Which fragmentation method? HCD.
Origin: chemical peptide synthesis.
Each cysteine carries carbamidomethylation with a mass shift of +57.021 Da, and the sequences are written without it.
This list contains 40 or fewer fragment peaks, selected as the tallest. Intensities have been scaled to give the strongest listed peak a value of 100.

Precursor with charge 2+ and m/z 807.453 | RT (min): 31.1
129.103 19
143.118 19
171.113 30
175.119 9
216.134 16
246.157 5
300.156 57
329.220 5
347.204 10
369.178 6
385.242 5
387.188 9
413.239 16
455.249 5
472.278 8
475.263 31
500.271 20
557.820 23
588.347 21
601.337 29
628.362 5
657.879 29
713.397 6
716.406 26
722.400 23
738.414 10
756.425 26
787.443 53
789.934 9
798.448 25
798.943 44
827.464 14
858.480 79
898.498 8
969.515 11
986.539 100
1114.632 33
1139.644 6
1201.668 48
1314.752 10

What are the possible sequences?
GLELSKQAAQLGATAR
Assignment confidence: confident
Other candidates: -

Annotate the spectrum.
- 175.119: y1
- 246.157: y2
- 347.204: y3
- 475.263: y5
- 588.347: y6
- 716.406: y7
- 787.443: y8
- 858.480: y9
- 986.539: y10
- 1114.632: y11
- 557.820: y11²⁺
- 1201.668: y12
- 601.337: y12²⁺
- 1314.752: y13
- 657.879: y13²⁺
- 722.400: y14²⁺
- 171.113: b2
- 300.156: b3
- 413.239: b4
- 500.271: b5
- 628.362: b6
- 756.425: b7
- 827.464: b8
- 898.498: b9
- 1139.644: b11
- 969.515: y10-NH3
- 713.397: y14-H2O²⁺
- 738.414: b7-H2O
- 143.118: a2
- 385.242: a4
- 472.278: a5
- 798.448: p-H2O²⁺
- 798.943: p-NH3²⁺
- 216.134: internal SK
- 329.220: internal LSK

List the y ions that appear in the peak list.
y1, y2, y3, y5, y6, y7, y8, y9, y10, y11, y12, y13 and y14.

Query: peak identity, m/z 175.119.
mz=175.119; ion=y1; description=the last residue (R), charge 1+